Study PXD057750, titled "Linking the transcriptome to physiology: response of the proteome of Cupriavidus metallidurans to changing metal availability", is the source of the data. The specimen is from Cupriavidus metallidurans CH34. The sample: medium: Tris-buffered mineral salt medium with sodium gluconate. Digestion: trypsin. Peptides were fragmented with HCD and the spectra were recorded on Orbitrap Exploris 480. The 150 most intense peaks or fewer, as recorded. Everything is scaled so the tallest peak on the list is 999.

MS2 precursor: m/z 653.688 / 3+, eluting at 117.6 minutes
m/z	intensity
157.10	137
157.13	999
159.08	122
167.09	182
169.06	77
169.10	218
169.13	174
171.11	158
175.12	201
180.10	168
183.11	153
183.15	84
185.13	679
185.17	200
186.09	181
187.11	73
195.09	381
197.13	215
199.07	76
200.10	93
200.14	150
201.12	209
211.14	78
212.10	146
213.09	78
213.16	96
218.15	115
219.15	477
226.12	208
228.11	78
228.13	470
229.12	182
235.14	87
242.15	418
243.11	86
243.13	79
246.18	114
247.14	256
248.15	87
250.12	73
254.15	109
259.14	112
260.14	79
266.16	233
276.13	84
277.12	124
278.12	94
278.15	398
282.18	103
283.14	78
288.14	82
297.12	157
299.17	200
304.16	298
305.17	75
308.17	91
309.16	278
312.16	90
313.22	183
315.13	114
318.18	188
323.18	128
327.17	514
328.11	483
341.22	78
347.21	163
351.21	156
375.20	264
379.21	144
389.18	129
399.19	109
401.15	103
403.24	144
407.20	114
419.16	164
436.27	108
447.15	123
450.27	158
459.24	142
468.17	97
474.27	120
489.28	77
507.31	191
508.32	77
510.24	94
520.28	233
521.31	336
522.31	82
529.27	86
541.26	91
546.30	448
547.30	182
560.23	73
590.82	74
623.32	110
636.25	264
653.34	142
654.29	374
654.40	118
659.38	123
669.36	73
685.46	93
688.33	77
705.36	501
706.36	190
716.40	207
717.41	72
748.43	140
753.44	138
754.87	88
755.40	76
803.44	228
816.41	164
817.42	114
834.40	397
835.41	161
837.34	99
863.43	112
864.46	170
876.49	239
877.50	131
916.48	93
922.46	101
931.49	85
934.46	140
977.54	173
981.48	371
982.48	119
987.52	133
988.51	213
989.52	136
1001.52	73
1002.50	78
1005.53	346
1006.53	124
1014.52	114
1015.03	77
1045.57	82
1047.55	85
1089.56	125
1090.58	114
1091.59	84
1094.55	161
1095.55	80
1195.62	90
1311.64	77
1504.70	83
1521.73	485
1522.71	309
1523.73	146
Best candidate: LDSSIAAVITGGASGLGAATAR - 0.90
Modified residues: none | Formula: C82H143N25O30 | Monoisotopic mass: 1958.0433 Da | Backbone bonds with an ion: 11 of 21 | Source protein: Short-chain alcohol dehydrogenase/3-hydroxy-2-methylbutyryl-CoA dehydrogenase (Rmet_5433, Q1LC34) | Species: Cupriavidus metallidurans | Observed mass: 1958.042 Da
Fragment annotation:
y6: 546.30
y9: 803.44
y12: 988.51
a2: 201.12
y8: 716.40
y1: 175.12
y6 13C: 547.30
b2: 229.12
y3: 347.21
y12 13C: 989.52
y13: 1089.56
y7: 659.38
y6-NH3: 529.27
y11: 931.49
y5: 489.28
y8 13C: 717.41
Another precursor seems to contribute: LAGVFVAIGHKPNTDLFEGQLEMK [z=4] - b2 185.13, b3 242.15, y2 278.15, b4 341.22, y3 407.20, y4 520.28, y6 705.36, y7 834.40, y8 981.48, y9 1094.55, y13 1521.73